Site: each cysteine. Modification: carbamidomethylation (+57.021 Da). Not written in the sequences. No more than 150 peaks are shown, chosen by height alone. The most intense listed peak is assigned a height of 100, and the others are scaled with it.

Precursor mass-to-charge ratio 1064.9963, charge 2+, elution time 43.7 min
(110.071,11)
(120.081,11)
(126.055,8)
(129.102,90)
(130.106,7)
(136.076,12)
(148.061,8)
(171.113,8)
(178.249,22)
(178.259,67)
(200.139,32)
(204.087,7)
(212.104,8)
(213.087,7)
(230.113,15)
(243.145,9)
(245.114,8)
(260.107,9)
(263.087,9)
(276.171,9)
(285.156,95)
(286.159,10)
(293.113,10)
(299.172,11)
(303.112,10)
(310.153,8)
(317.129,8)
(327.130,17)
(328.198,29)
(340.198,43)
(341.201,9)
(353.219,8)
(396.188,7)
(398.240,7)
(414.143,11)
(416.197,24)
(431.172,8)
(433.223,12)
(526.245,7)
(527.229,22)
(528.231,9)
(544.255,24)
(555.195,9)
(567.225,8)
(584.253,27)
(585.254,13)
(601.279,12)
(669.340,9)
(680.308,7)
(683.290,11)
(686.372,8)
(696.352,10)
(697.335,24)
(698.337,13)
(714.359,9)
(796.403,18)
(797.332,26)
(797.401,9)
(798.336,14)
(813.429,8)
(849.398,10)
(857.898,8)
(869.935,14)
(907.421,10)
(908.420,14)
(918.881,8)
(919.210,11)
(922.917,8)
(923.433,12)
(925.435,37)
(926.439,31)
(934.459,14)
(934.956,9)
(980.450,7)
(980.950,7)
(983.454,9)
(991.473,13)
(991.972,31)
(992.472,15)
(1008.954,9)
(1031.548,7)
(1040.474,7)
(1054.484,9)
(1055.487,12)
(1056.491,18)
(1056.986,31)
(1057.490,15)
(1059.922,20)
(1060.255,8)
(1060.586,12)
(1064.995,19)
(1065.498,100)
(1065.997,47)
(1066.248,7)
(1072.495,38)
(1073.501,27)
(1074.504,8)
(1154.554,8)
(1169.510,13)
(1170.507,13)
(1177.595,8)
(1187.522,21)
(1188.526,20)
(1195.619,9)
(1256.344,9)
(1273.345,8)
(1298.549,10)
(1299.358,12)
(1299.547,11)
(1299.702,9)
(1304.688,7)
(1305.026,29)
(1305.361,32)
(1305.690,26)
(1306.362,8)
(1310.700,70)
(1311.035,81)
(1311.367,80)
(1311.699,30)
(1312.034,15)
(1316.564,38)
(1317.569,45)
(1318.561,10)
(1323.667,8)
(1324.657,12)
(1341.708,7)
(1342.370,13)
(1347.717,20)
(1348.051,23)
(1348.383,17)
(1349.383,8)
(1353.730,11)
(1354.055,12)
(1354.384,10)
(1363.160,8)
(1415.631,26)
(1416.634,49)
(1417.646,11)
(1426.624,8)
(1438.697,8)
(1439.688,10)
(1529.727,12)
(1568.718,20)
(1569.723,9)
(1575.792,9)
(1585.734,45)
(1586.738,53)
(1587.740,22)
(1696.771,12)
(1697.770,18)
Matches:
* LGNMQGLVEDFKNKYEDE	very high, 99%
PTMs: none | Precursor error: -0.1 ppm | Intensity explained: 42% | Bonds covered: 15 of 17 | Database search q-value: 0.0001 | Protein match: Keratin, type II cytoskeletal 8 (KRT8, P05787) | Position in protein: 165-182 | Species: Homo sapiens | Observed mass: 2127.978 Da | Stretches of unproven order: L1-G2, Y15-E16
Ions assigned: immonium F = 120.08, immonium Y = 136.08, y_1 = 148.06, b_2 = 171.11, y_2 = 263.09, b_3 = 285.16, b_3 iso1 = 286.16, QGL internal = 299.17, GNM internal = 303.11, MQG internal = 317.13, QGLV internal = 398.24, b_4 = 416.20, GNMQ internal = 431.17, b_5-H2O = 526.25, b_5-NH3 = 527.23, b_5-NH3 iso1 = 528.23, b_5 = 544.26, y_4 = 555.20, b_6-NH3 = 584.25, b_6-NH3 iso1 = 585.25, b_6 = 601.28, y_5 = 683.29, b_7-H2O = 696.35, b_7-NH3 = 697.34, b_7-NH3 iso1 = 698.34, b_7 = 714.36, b_8-NH3 = 796.40, y_6 = 797.33, b_8-NH3 iso1 = 797.40, y_6 iso1 = 798.34, b_8 = 813.43, y_7-H2O = 907.42, y_15^2 = 922.92, y_7 = 925.44, y_7 iso1 = 926.44, b_17^2 = 991.47, b_10-NH3 = 1040.47, y_8-H2O = 1054.48, y_8-H2O iso1 = 1055.49, precursor-NH3^2 = 1056.49, precursor-NH3^2 iso1 = 1056.99, precursor-NH3^2 iso2 = 1057.49, precursor^2 = 1065.00, y_8 = 1072.50, y_8 iso1 = 1073.50, y_8 iso2 = 1074.50, y_9-H2O = 1169.51, y_9-NH3 = 1170.51, y_9 = 1187.52, y_9 iso1 = 1188.53, y_10-H2O = 1298.55, y_10-NH3 = 1299.55, y_10 = 1316.56, y_10 iso1 = 1317.57, y_10 iso2 = 1318.56, y_11 = 1415.63, y_13-NH3 = 1568.72, y_13-NH3 iso1 = 1569.72, y_13 = 1585.73, y_13 iso1 = 1586.74, y_13 iso2 = 1587.74, y_14-NH3 = 1696.77, y_14-NH3 iso1 = 1697.77

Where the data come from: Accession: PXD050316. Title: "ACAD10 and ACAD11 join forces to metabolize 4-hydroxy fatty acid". Sample: Homo sapiens. Experimental condition: material: cell lysate affinity pull-down; extract: anti-HA pull-down. The protease here was Glu-C. MS instrument: Orbitrap Fusion Lumos | fragmentation: HCD.